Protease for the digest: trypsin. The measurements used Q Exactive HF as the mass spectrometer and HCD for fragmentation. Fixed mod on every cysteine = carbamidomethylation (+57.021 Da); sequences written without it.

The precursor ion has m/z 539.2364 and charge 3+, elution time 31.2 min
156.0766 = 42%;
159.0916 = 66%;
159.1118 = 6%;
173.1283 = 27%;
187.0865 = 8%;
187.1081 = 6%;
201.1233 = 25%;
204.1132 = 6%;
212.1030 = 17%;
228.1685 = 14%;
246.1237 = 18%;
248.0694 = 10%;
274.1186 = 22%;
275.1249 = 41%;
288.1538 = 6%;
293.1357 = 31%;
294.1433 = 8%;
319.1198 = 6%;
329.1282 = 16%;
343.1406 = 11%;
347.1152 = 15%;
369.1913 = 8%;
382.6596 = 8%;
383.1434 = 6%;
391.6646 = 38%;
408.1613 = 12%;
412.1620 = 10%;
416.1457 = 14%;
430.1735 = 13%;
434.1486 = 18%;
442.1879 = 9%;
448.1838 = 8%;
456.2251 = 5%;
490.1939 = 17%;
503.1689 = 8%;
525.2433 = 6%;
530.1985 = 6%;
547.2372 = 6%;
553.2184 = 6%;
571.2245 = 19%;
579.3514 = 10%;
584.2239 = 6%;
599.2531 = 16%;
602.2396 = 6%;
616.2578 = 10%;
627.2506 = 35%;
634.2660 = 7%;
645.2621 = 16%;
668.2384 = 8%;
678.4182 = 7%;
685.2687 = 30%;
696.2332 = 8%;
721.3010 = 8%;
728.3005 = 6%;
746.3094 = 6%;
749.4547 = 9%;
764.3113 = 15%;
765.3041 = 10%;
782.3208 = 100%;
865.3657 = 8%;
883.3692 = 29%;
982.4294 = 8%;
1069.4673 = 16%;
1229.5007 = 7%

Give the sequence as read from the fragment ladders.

The precursor's neutral mass is 1614.687 Da, given m/z 539.2364 and charge 3+.

From the C-terminus, the y series, with water plus one proton (19.018) as its origin:
y1 156.0766: +137.0588 = H
y2 293.1357: +137.0591 = H
y3 408.1613: +115.0256 = D
y4 571.2245: +163.0632 = Y
y5 685.2687: +114.0442 = N
y6 782.3208: +97.0521 = P
y7 883.3692: +101.0484 = T
y8 982.4294: +99.0602 = V
y9 1069.4673: +87.0379 = S
y10 1229.5007: +160.0334 = C(+57.02)
Gap between the last y ion and the whole peptide (MH+): 386.19 = a stretch of undetermined residues

Reading the b ions from the N-terminus, with a proton (1.007) as the start:
b2 201.1233: +200.1160 = a gap, perhaps L/I + S, or T + V
b4 547.2372: +346.1139 = a gap, perhaps C(+57.02) + W
b5 634.2660: +87.0288 = S

Between the cleavages of b 201.1233 and y 1229.5007, by the precursor mass: 186.08 = W

That gives <200.1160>WCSVTPNYDHH; these steps do not settle the rest.

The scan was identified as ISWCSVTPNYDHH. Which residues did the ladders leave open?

IS weighs 200.116, for the gap of 200.1160.
Peptide mass: 1614.689 Da (calculated).

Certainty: very strong, 99%
Fragment matches: y1 at 156.0766; imm W at 159.0916; SV-CO internal at 159.1118; a2 at 173.1283; SV internal at 187.1081; b2 at 201.1233; PN internal at 212.1030; SW-CO internal at 246.1237; CS internal at 248.0694; SW internal at 274.1186; y2-H2O at 275.1249; SVT internal at 288.1538; y2 at 293.1357; WC-CO internal at 319.1198; y5++ at 343.1406; WC internal at 347.1152; b3-H2O at 369.1913; y6-H2O++ at 382.6596; y6++ at 391.6646; y3 at 408.1613; SWC internal at 434.1486; y7++ at 442.1879; CSVT internal at 448.1838; PNYD internal at 490.1939; NYDH internal at 530.1985; b4 at 547.2372; y4-H2O at 553.2184; y4 at 571.2245; b5-H2O at 616.2578; PNYDH internal at 627.2506; b5 at 634.2660; y5-NH3 at 668.2384; y5 at 685.2687; y6-H2O at 764.3113; y6 at 782.3208; y7-H2O at 865.3657; y7 at 883.3692; y8 at 982.4294; y9 at 1069.4673; y10 at 1229.5007